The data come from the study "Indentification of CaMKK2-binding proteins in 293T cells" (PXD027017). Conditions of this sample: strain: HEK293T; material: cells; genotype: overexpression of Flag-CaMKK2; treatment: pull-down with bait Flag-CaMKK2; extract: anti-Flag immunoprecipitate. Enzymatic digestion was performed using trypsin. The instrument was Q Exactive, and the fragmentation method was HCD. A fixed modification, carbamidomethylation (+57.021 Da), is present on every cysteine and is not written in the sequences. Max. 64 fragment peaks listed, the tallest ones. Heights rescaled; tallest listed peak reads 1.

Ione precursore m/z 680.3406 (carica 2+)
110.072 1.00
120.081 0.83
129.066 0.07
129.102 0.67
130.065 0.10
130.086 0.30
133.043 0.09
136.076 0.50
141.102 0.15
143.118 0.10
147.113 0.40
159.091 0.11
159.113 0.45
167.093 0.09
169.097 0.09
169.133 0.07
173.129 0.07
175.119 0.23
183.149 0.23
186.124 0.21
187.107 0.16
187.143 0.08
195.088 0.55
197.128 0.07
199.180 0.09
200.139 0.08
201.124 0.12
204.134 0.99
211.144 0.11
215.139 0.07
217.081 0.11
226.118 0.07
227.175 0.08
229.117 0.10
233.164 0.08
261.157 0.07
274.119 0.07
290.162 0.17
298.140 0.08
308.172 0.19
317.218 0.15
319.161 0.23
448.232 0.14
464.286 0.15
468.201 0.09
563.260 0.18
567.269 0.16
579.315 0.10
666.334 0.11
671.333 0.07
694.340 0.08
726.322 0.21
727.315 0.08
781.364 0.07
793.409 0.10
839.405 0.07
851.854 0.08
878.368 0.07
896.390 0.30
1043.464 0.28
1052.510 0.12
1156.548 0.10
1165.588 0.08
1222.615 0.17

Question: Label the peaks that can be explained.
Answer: y1 = 147.113; y2 = 204.134; y3 = 317.218; y4 = 464.286; y5 = 579.315; y6 = 694.340; y7 = 793.409; y9 = 1052.510; y10 = 1165.588; y11 = 1222.615; b2 = 195.088; b3 = 308.172; b4 = 468.201; b5 = 567.269; b6 = 666.334; b7 = 781.364; b8 = 896.390; b9 = 1043.464; b10 = 1156.548; y1-H2O = 129.102; y1-NH3 = 130.086; y2-H2O = 186.124; y2-NH3 = 187.107; b3-H2O = 290.162; a2 = 167.093; prec-H2O++ = 671.333; imm(H) = 110.072; imm(F) = 120.081; imm(C(cam)) = 133.043

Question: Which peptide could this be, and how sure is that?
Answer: HGICVVDDFLGK - very high, 99%

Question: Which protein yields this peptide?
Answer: Egl nine homolog 1 (EGLN1, Q9GZT9), residues 205 to 216.